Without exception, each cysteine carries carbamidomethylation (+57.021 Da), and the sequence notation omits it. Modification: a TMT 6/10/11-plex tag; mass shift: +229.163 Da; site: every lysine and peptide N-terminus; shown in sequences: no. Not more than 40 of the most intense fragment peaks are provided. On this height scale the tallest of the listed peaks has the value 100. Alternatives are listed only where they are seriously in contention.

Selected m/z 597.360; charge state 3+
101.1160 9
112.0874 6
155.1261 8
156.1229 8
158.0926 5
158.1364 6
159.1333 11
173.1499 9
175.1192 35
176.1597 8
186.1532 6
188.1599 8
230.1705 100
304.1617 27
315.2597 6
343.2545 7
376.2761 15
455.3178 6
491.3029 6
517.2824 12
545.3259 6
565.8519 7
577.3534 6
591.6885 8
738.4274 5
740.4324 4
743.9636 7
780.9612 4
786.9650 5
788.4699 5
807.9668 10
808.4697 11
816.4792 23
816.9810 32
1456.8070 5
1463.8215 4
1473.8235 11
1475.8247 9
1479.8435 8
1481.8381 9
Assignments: {"imm(R-NH3)": 112.0874, "y1-NH3": 158.0926, "y1": 175.1192, "tag ion": 230.1705, "y2": 304.1617, "a1": 315.2597, "b1": 343.2545, "parent-NH3^3": 591.6885, "b7^2": 743.9636}
Candidates, best first:
1. IKENKGEER [90%]
Monoisotopic mass: 1789.0666 Da | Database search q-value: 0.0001 | Source protein: Hexokinase-2 (Hk2, O08528) | Residues whose order the peaks leave open: K2-E7

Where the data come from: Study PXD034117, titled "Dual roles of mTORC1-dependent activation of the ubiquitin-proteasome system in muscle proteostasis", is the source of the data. Sampled organism(s): Mus musculus. Experimental condition: material: skeletal muscle. Proteolytic enzyme: trypsin. Acquisition instrument: Q Exactive HF.